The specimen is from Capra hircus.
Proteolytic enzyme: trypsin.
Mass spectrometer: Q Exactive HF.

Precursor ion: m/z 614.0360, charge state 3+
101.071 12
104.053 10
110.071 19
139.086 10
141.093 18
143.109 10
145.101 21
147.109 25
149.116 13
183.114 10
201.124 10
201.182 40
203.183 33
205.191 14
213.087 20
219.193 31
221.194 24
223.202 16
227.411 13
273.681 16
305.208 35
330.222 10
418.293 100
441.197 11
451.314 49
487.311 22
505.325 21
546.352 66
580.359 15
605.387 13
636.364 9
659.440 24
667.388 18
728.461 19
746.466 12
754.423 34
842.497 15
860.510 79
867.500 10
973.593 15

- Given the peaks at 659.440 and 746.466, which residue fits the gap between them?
  That is a gap of 87.026, so it matches serine (S) (residue mass 87.032).

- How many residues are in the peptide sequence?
  11 residues long.

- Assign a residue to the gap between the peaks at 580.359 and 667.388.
  The gap is 87.029, which matches serine (S), residue mass 87.032.

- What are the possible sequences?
  [iTRAQ8plex]-IQLSNILSSEK[iTRAQ8plex]
Probability: 0.99

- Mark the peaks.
  101.071 [imm Q] | 183.114 [LS-H2O internal] | 201.124 [LS internal] | 418.293 [b1+] | 451.314 [y1+] | 546.352 [b2+] | 580.359 [y2+] | 659.440 [b3+] | 667.388 [y3+] | 728.461 [b4-H2O+] | 746.466 [b4+] | 754.423 [y4+] | 842.497 [b5-H2O+] | 860.510 [b5+] | 867.500 [y5+] | 973.593 [b6+]

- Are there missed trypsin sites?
  Zero.

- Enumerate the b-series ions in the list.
  b1, b2, b3, b4, b5 and b6.